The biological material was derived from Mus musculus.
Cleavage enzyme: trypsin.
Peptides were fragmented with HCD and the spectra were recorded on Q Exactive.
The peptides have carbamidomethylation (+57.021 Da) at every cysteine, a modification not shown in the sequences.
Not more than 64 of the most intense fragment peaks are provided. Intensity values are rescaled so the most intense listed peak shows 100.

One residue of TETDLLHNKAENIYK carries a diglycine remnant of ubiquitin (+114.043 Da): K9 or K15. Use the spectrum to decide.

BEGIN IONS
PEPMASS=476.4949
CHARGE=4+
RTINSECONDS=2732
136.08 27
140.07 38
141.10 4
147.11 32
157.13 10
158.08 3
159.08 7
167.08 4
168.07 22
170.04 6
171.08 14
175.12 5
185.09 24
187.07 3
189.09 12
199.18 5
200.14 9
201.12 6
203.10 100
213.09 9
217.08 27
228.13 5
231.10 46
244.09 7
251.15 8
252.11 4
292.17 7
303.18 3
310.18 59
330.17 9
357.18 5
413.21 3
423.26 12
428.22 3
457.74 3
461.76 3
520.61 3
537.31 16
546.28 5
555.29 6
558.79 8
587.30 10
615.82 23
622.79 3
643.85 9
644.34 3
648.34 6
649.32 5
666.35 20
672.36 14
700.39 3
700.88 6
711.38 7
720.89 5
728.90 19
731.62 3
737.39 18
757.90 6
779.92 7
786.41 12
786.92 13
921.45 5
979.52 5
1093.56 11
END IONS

The ion evidence from y(1) at 147.11, y(2) at 310.18 and y(5) at 666.35 matches a modified K9 and not a modification on K15. It sits on K9: TETDLLHNK[GG]AENIYK.

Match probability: 99%
Peak assignments: immonium Y = 136.08, y(1) = 147.11, internal TD-CO = 189.09, internal NI-CO = 200.14, a(2) = 203.10, b(2)-H2O = 213.09, internal TD = 217.08, internal NI = 228.13, b(2) = 231.10, internal EN = 244.09, internal LH = 251.15, internal HN = 252.11, y(2)-H2O = 292.17, y(2) = 310.18, internal TDL = 330.17, internal ENI = 357.18, y(3) = 423.26, y(4) = 537.31, y(9)²⁺ = 615.82, y(5)-H2O = 648.34, y(5)-NH3 = 649.32, y(5) = 666.35, y(10)²⁺ = 672.36, y(11)²⁺ = 728.90, y(6) = 737.39, y(12)²⁺ = 786.41, y(12)²⁺+i = 786.92, y(7) = 979.52, y(8) = 1093.56